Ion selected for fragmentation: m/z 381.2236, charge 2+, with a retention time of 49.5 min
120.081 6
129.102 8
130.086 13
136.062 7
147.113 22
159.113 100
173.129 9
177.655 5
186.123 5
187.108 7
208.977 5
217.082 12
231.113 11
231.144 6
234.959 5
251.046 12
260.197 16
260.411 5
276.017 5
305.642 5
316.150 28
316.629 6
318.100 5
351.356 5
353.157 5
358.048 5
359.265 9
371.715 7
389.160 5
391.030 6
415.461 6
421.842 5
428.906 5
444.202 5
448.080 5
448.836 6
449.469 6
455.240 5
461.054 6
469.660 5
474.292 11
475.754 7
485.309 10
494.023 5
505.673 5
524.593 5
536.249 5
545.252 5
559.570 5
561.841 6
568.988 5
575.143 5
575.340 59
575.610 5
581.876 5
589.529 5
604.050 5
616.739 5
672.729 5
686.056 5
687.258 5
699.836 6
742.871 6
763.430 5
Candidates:
  SVTDVLK (prob. 99%)
Mods: none
Elemental formula: C33H60N8O12
Calculated monoisotopic mass: 760.4331 Da
Explained intensity: 49%
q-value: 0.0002
Source protein: Flavanone 4-reductase (CHLRE_13g569350v5, A0A2K3CZN9)
Protein positions: 283-289
Precursor neutral mass: 760.433 Da
Order not fixed by the main ion series: S1-V2
Identified fragments:
- y1-18, 129.102
- y1-17, 130.086
- y1, 147.113
- a2, 159.113
- b2, 187.108
- int. TD, 217.082
- y2, 260.197
- int. VTD, 316.150
- y3, 359.265
- y4, 474.292
- y5, 575.340

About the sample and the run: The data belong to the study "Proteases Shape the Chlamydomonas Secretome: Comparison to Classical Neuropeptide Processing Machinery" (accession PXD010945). The biological source of the sample is Chlamydomonas reinhardtii. Conditions of this sample: material: soluble secretome of mating gametes; extract: SDS-PAGE gel slice, tryptic digest. Protease for the digest: trypsin. Measured on Orbitrap Fusion.